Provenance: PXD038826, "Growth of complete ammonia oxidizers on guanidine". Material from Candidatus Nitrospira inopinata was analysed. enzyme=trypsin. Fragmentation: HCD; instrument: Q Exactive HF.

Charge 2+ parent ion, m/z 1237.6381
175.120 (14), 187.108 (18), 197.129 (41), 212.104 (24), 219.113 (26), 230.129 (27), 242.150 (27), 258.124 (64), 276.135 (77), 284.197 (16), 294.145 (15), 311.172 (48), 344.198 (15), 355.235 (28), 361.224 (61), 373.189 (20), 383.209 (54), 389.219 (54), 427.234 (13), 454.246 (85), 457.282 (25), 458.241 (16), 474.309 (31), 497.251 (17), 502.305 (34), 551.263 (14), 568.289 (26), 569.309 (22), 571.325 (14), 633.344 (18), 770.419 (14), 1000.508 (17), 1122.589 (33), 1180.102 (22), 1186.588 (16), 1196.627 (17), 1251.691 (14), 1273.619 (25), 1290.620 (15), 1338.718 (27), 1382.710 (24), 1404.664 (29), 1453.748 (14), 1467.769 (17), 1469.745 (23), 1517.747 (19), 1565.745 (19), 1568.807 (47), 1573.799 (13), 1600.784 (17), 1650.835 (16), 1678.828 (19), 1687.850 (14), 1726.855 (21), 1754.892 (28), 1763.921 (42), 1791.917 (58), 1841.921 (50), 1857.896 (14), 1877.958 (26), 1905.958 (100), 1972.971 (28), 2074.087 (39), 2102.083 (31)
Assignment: FAGLLMSWTESGERLINPVWAP
P(correct): 0.99
PTMs: none
Mass error: +6.2 ppm
Explained intensity: 73%
Organism: Candidatus Nitrospira
Precursor neutral mass: 2473.262 Da
Fragment matches: y2+ (187.108) | int(PV) (197.129) | int(NP) (212.104) | b2+ (219.113) | int(AGL) (242.150) | b3-H2O+ (258.124) | b3+ (276.135) | int(GLL) (284.197) | int(NPV) (311.172) | int(AGLL) (355.235) | a4+ (361.224) | y3+ (373.189) | int(PVW) (383.209) | b4+ (389.219) | y4-H2O+ (454.246) | a5+ (474.309) | int(NPVW) (497.251) | b5+ (502.305) | y5+ (569.309) | b6+ (633.344) | b21++ (1180.102) | y11+ (1251.691) | y12+ (1338.718) | y13+ (1467.769) | b14+ (1565.745) | y14+ (1568.807) | a15+ (1650.835) | b15+ (1678.828) | y15+ (1754.892) | a16+ (1763.921) | b16+ (1791.917) | y16+ (1841.921) | a17+ (1877.958) | b17+ (1905.958) | y17+ (1972.971) | a19+ (2074.087) | b19+ (2102.083)